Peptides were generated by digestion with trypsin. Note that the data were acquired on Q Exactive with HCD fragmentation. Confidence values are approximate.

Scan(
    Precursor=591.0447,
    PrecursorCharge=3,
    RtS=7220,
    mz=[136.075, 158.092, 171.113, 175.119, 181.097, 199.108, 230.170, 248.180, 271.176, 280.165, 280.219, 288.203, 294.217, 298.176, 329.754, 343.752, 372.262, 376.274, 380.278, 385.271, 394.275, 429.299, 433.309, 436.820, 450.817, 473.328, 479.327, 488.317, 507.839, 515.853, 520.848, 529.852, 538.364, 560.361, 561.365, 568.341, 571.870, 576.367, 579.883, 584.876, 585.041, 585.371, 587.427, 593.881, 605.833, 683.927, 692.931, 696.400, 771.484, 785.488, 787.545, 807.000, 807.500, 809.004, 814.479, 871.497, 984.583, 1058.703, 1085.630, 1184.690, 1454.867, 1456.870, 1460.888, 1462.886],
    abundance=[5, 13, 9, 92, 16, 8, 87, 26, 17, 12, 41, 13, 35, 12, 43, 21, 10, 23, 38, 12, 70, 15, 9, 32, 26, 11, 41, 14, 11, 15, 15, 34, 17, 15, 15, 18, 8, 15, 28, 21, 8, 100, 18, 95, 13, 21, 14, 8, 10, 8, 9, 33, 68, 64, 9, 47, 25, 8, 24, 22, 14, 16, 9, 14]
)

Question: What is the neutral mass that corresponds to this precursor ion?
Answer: Using (m/z − 1.00728) × 3, the mass is 1770.112 Da.

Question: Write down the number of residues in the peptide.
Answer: 12 residues long.

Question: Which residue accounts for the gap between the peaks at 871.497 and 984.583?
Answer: Observed 113.086, residue mass 113.084, matched to leucine or isoleucine (L/I).

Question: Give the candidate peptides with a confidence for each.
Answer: [TMT6plex]-K[TMT6plex]VTLGTQPTVLR
Probability: 0.99

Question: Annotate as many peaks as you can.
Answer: 175.12 is y1, 288.20 is y2, 488.32 is y4, 585.37 is y5, 814.48 is y7, 871.50 is y8, 984.58 is y9, 1085.63 is y10, 1184.69 is y11, 587.43 is b1, 294.22 is b1++, 343.75 is b2++, 787.55 is b3, 394.28 is b3++, 450.82 is b4++, 479.33 is b5++, 1058.70 is b6, 529.85 is b6++, 593.88 is b7++, 692.93 is b9++, 158.09 is y1-NH3, 271.18 is y2-NH3, 568.34 is y5-NH3, 696.40 is y6-NH3, 385.27 is b3-H2O++, 520.85 is b6-H2O++, 584.88 is b7-H2O++, 683.93 is b9-H2O++, 585.04 is precursor-H2O+++, 171.11 is int LG, 181.10 is int PT-H2O, 199.11 is int PT, 280.17 is int PTV-H2O, 298.18 is int PTV, 230.17 is tag ion

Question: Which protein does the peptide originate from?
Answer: DNA damage-binding protein 1 (DDB1, Q16531), residues 628 to 639.

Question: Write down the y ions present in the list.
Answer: y1, y2, y4, y5, y7, y8, y9, y10 and y11.

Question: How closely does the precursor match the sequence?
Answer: The deviation from the calculated m/z of 591.0450 is -0.6 ppm.